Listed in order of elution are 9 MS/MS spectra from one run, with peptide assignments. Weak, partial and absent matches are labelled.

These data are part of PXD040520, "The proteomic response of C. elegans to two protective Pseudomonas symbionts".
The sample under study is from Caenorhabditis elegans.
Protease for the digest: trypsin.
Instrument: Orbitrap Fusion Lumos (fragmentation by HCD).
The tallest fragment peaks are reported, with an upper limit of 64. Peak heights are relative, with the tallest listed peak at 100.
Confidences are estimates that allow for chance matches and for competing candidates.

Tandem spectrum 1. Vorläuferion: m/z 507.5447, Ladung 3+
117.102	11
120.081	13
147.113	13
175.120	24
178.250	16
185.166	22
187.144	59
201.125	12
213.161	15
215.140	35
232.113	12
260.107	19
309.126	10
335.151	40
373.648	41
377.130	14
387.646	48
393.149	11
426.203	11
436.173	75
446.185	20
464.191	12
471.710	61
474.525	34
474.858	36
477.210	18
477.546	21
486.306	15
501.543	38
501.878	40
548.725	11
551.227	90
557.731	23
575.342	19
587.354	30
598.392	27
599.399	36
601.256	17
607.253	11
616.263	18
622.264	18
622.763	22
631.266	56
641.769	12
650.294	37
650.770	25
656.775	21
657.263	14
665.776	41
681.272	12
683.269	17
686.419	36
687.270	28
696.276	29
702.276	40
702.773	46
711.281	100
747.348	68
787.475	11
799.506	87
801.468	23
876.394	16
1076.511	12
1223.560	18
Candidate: VC(+57.02)FSIEPVSEC(+57.02)R, carrying a calcium ion in place of two protons (+37.947 Da) at an undetermined site (prob. 90%)
Fragment ions: 120.081 [immonium F], 175.120 [y(1)+], 232.113 [a(2)+], 260.107 [b(2)+], 335.151 [y(2)+], 446.185 [y(3)-H2O+], 464.191 [y(3)+], 474.525 [y(11)+++], 474.858 [y(11)+++ M+1], 501.543 [parent-H2O+++], 501.878 [parent-H2O+++ M+1], 548.725 [y(9)-H2O++], 551.227 [y(4)+], 557.731 [y(9)++], 622.264 [y(10)-H2O++], 622.763 [y(10)-H2O++ M+1], 631.266 [y(10)++], 650.294 [y(5)+], 702.276 [y(11)-H2O++], 702.773 [y(11)-NH3++], 711.281 [y(11)++], 747.348 [y(6)+]

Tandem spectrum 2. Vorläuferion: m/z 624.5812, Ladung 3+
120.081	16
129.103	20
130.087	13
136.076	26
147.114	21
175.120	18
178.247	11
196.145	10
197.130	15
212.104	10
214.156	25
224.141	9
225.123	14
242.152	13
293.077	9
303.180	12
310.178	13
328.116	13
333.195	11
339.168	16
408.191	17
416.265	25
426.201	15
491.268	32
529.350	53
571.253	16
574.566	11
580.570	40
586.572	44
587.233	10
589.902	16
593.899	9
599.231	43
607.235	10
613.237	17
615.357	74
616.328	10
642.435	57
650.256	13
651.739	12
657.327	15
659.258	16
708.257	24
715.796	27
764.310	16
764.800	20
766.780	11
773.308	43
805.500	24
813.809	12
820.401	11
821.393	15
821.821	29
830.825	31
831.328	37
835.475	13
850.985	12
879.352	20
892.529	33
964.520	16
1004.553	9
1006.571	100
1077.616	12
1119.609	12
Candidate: NPDDISNEEYAEFYK + a calcium ion in place of two protons (+37.947 Da) (site open) (prob. 90%)
Fragment ions: 120.081 [immonium F], 129.103 [y(1)-H2O+], 130.087 [y(1)-NH3+], 136.076 [immonium Y], 147.114 [y(1)+], 212.104 [b(2)+], 310.178 [y(2)+], 328.116 [int PDD], 586.572 [y(14)+++], 650.256 [y(10)-H2O++], 657.327 [y(5)+], 659.258 [y(10)++], 715.796 [y(11)++], 764.310 [y(12)-H2O++], 764.800 [y(12)-NH3++], 773.308 [y(12)++], 821.821 [y(13)-H2O++], 830.825 [y(13)++], 831.328 [y(13)++ M+1], 879.352 [y(14)++]

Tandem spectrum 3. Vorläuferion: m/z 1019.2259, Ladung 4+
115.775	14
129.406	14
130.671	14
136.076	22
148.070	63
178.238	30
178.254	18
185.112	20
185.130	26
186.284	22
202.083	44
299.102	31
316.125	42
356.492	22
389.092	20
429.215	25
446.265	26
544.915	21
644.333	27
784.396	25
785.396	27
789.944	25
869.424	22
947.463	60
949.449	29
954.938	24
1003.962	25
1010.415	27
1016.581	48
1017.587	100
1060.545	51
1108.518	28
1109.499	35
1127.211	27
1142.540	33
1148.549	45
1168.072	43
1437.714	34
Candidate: NSGGINSPPDSIVM(+15.99)ESHPSWGQGGQVETFLYNSHGIEK as its M+2 isotope (prob. 45%)
Fragment ions: 136.076 [immonium Y], 202.083 [b(2)+], 299.102 [b(4)-NH3+], 316.125 [b(4)+], 429.215 [b(5)+], 446.265 [y(4)+], 784.396 [y(7)+], 785.396 [y(7)+ M+1], 947.463 [y(8)+], 1060.545 [y(9)+], 1437.714 [y(12)+]

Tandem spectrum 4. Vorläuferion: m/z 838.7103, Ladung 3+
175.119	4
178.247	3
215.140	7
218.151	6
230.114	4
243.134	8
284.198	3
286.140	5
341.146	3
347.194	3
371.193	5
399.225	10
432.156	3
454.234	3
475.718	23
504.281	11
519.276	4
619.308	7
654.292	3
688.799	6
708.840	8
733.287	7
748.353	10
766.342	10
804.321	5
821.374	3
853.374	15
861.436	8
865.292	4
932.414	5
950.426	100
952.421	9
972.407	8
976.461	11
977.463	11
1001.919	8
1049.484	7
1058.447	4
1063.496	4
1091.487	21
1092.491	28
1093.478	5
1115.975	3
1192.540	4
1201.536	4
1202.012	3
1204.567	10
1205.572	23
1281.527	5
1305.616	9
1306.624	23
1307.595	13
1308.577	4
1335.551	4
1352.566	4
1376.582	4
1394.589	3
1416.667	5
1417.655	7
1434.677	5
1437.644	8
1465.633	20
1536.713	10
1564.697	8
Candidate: LGLDIGDDEIEDSAVPSSC(+57.02)TAEAK, carrying a sodium ion in place of a proton (+21.982 Da) at an undetermined site (prob. 90%)
Fragment ions: 215.140 [int EI-CO], 218.151 [y(2)+], 243.134 [int EI], 284.198 [b(3)+], 286.140 [int GLD], 347.194 [y(3)+], 371.193 [int VPSS], 399.225 [b(4)+], 432.156 [int PSSC(+57.02)], 475.718 [y(9)++], 519.276 [y(5)+], 766.342 [y(7)+], 821.374 [b(8)+], 853.374 [y(8)+], 1001.919 [y(19)++], 1058.447 [y(20)++], 1063.496 [b(10)+], 1115.975 [y(21)++], 1192.540 [b(11)+], 1376.582 [b(13)-H2O+], 1394.589 [b(13)+], 1437.644 [a(14)+], 1465.633 [b(14)+], 1536.713 [a(15)+], 1564.697 [b(15)+]

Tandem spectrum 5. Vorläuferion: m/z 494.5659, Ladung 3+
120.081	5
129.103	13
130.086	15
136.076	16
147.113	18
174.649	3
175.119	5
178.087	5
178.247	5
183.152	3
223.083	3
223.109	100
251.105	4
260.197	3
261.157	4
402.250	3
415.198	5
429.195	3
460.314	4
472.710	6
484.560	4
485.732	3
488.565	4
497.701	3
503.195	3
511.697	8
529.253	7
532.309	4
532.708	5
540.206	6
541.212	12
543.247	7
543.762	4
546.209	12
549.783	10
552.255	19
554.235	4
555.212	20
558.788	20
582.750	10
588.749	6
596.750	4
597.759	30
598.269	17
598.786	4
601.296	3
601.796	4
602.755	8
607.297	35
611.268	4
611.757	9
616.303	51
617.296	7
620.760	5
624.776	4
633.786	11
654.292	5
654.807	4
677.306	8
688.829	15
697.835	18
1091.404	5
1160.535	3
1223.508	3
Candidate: SYDAFIASESLIK + a calcium ion in place of two protons (+37.947 Da) (site open) (prob. 90%)
Fragment ions: 120.081 [immonium F], 129.103 [y(1)-H2O+], 130.086 [y(1)-NH3+], 136.076 [immonium Y], 147.113 [y(1)+], 223.109 [a(2)+], 251.105 [b(2)+], 260.197 [y(2)+], 460.314 [y(4)+], 488.565 [parent-H2O+++], 549.783 [y(10)-H2O++], 558.788 [y(10)++], 607.297 [y(11)-H2O++], 616.303 [y(11)++], 688.829 [y(12)-H2O++], 697.835 [y(12)++], 1091.404 [b(10)-H2O+]

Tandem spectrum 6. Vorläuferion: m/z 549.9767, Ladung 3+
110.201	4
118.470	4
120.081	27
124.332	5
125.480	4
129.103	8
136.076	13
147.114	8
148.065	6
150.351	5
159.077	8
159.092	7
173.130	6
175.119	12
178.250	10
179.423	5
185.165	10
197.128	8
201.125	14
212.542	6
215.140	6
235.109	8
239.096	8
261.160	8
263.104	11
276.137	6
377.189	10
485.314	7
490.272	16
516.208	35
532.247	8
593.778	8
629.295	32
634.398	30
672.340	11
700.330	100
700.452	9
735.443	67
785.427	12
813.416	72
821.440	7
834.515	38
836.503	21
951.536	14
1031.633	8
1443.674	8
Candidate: REDDIAIVTGAFLVK as its M+1 isotope (prob. 99%)
Fragment ions: 120.081 [immonium F], 129.103 [y(1)-H2O+], 147.114 [y(1)+], 159.077 [int TG], 173.130 [int VT-CO], 201.125 [int VT], 261.160 [int FL], 276.137 [int GAF], 516.208 [b(4)+], 629.295 [b(5)+], 634.398 [y(6)+], 672.340 [a(6)+], 700.330 [b(6)+], 735.443 [y(7)+], 813.416 [b(7)+], 834.515 [y(8)+]

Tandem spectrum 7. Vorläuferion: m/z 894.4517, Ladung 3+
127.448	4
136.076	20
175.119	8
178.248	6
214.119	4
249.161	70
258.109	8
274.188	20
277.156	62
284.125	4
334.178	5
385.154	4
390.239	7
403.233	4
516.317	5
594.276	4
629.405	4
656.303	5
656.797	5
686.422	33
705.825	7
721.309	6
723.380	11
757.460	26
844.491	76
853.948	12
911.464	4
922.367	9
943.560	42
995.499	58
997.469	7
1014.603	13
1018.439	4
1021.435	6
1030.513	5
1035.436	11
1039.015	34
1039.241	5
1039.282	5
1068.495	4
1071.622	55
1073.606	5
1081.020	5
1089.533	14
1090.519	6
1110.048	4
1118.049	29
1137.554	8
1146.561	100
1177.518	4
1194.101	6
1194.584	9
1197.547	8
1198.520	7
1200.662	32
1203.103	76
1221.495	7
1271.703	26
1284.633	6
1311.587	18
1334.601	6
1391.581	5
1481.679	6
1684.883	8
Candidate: IYLGGTSPADAENVAEGAVSAGLLEVR with a sodium ion in place of a proton (+21.982 Da) (unlocalised) (prob. 90%)
Fragment ions: 136.076 [immonium Y], 175.119 [y(1)+], 214.119 [int NV], 249.161 [a(2)+], 258.109 [int AEG], 274.188 [y(2)+], 277.156 [b(2)+], 334.178 [int YLG], 390.239 [b(3)+], 403.233 [y(3)+], 516.317 [y(4)+], 629.405 [y(5)+], 686.422 [y(6)+], 757.460 [y(7)+], 844.491 [y(8)+], 911.464 [y(18)++], 943.560 [y(9)+], 995.499 [y(20)++], 997.469 [b(10)+], 1014.603 [y(10)+], 1030.513 [y(21)-NH3++], 1039.015 [y(21)++], 1068.495 [b(11)+], 1071.622 [y(11)+], 1081.020 [y(22)-NH3++], 1089.533 [y(22)++], 1118.049 [y(23)++], 1137.554 [y(24)-H2O++], 1146.561 [y(24)++], 1194.101 [y(25)-H2O++], 1194.584 [y(25)-NH3++], 1197.547 [b(12)+], 1200.662 [y(12)+], 1203.103 [y(25)++], 1271.703 [y(13)+], 1284.633 [y(26)++], 1311.587 [b(13)+], 1481.679 [b(15)+], 1684.883 [y(17)+]

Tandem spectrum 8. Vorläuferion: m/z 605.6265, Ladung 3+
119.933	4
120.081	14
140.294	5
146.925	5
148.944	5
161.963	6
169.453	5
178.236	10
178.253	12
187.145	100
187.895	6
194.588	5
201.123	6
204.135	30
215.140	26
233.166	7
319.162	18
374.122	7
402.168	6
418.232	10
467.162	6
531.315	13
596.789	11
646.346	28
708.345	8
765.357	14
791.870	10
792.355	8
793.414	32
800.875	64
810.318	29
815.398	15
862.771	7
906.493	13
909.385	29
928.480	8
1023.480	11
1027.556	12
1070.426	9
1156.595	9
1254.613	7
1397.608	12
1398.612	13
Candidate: TLADEEEVLFDLVDGK and a sodium ion in place of a proton (+21.982 Da), position not fixed by the fragments (prob. 90%)
Fragment ions: 120.081 [immonium F], 187.145 [a(2)+], 204.135 [y(2)+], 215.140 [b(2)+], 319.162 [y(3)+], 374.122 [int DEE], 418.232 [y(4)+], 531.315 [y(5)+], 646.346 [y(6)+], 765.357 [y(13)++], 791.870 [y(14)-H2O++], 792.355 [y(14)-NH3++], 793.414 [y(7)+], 800.875 [y(14)++], 810.318 [b(7)+], 906.493 [y(8)+], 909.385 [b(8)+], 1156.595 [y(10)+]

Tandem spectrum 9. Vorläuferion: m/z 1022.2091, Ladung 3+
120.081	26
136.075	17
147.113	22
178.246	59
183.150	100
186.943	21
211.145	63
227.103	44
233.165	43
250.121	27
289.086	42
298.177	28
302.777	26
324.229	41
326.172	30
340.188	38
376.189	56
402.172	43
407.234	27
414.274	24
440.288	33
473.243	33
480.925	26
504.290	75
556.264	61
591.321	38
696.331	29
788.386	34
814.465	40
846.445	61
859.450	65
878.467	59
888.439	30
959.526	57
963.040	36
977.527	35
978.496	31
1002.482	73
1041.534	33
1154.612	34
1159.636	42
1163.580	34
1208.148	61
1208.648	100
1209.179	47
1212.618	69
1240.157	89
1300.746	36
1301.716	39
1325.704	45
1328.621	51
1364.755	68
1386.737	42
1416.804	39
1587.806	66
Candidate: LFDPIPEITDPLVDLPILYSVTSPM(+15.99)IK, carrying a sodium ion in place of a proton (+21.982 Da) at an undetermined site (prob. 90%)
Fragment ions: 120.081 [immonium F], 136.075 [immonium Y], 147.113 [y(1)+], 233.165 [a(2)+], 324.229 [int LPI], 326.172 [int DPI], 376.189 [b(3)+], 407.234 [y(3)+], 440.288 [y(4)-CH4SO+], 473.243 [b(4)+], 504.290 [y(4)+], 591.321 [y(5)+], 878.467 [y(8)+], 1041.534 [y(9)+], 1154.612 [y(10)+], 1163.580 [b(10)+], 1240.157 [y(22)++], 1364.755 [y(12)+], 1587.806 [b(14)+]